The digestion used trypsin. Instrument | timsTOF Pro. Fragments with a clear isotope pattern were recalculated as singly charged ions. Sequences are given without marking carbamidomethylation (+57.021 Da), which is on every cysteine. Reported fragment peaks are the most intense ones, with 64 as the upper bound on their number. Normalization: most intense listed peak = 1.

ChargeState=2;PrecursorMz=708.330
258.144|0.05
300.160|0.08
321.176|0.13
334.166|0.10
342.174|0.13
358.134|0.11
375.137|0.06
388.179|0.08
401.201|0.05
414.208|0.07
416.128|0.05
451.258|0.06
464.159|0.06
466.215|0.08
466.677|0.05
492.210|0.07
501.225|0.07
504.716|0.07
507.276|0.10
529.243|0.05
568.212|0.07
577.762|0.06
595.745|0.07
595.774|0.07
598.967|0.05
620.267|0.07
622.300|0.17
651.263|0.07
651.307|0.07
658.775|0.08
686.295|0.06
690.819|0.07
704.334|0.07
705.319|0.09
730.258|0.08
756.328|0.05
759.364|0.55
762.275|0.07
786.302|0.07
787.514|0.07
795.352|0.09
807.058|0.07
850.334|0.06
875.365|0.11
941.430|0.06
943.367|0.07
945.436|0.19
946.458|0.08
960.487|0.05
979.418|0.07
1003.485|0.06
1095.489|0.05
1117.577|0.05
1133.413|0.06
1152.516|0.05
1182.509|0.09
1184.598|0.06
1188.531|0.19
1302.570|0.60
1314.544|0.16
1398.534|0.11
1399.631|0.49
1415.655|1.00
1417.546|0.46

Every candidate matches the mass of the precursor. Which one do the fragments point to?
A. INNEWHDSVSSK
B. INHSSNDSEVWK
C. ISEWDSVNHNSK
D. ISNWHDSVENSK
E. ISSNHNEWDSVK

Answer: A

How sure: 0.99
Peak assignments: 321.176 y3 | 507.276 y5 | 622.300 y6 | 759.364 y7 | 945.436 y8 | 1188.531 y10 | 1302.570 y11 | 342.174 b3 | 1095.489 b9 | 1182.509 b10 | 1415.655 parent | 358.134 internal NNE | 568.212 internal EWHD